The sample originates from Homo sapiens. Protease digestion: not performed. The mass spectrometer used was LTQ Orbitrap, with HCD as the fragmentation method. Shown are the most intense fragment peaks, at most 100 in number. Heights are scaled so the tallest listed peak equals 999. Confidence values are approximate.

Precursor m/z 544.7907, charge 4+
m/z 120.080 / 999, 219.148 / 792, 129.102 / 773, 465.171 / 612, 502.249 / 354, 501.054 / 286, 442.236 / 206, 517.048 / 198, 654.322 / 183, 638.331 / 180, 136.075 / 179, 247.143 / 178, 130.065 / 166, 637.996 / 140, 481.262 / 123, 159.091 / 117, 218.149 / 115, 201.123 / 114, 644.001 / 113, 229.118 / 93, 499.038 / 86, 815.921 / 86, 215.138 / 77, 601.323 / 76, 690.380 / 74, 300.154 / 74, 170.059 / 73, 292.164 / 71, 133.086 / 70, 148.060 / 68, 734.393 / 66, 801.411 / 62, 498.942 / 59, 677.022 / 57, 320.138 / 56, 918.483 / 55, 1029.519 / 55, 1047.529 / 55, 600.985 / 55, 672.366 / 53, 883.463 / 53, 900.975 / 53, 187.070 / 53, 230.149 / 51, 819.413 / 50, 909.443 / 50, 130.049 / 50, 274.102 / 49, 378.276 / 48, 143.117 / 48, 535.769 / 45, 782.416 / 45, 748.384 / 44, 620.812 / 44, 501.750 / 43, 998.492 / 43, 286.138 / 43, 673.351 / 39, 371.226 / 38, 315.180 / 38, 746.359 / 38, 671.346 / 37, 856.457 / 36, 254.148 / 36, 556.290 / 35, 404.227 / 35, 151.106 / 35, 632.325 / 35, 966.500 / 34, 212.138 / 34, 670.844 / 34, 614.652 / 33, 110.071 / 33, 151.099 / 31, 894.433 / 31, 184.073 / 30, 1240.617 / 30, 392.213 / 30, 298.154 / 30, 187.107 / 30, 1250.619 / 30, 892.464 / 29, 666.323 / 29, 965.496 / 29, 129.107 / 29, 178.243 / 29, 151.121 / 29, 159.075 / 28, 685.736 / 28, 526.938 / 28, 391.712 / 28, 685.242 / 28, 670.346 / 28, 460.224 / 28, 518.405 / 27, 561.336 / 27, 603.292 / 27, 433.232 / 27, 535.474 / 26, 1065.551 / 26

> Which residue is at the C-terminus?
Residue: alanine (A).

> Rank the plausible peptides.
1) FVEGIYKVEIDTKSYWKA [very strong]

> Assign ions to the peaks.
  218.149 y2
  404.227 y3
  654.322 y5
  782.416 y6
  391.712 y6 2+
  883.463 y7
  442.236 y7 2+
  998.492 y8
  556.290 y9 2+
  1240.617 y10
  620.812 y10 2+
  670.346 y11 2+
  734.393 y12 2+
  815.921 y13 2+
  900.975 y15 2+
  600.985 y15 3+
  965.496 y16 2+
  644.001 y16 3+
  677.022 y17 3+
  247.143 b2
  1065.551 b9
  201.123 y2-NH3
  433.232 y7-H2O 2+
  892.464 y15-NH3 2+
  638.331 b11-H2O 2+
  219.148 a2
  159.075 internal EG-CO
  187.070 internal EG
  212.138 internal TK-H2O
  229.118 internal VE
  230.149 internal TK
  286.138 internal VEG
  292.164 internal YK
  300.154 internal EGI
  315.180 internal WK
  120.080 Imm-F
  136.075 Imm-Y
  159.091 Imm-W
  601.323 y15 3+ 13C
  670.844 y11 2+ 13C
  671.346 y11 2+ 13C2

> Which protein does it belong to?
Transthyretin (TTR, P02766), residues 84 to 101.